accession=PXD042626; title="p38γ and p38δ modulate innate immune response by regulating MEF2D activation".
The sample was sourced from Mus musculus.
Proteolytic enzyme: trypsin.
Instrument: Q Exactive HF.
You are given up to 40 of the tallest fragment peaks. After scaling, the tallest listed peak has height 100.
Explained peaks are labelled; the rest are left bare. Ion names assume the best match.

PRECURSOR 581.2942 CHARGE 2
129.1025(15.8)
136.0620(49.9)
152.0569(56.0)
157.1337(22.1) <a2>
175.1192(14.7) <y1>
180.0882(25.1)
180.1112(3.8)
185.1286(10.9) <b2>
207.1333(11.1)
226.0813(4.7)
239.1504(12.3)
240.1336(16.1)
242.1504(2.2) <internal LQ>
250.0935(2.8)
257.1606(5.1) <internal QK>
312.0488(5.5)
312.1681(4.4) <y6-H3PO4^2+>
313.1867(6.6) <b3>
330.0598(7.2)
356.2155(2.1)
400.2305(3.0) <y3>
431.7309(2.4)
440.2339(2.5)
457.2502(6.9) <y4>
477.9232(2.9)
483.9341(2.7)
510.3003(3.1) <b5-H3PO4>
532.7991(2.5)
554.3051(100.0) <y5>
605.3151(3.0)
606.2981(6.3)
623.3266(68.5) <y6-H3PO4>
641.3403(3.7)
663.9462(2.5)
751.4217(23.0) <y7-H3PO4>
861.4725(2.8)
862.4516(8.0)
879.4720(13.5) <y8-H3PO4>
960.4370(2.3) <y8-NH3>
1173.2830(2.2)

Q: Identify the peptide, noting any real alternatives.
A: ALQKS[+79.9663]PGPQR
Certainty: 99%

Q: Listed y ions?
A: y1, y3, y4 and y5.

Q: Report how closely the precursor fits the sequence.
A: Calc. m/z 581.2924, error +3.0 ppm.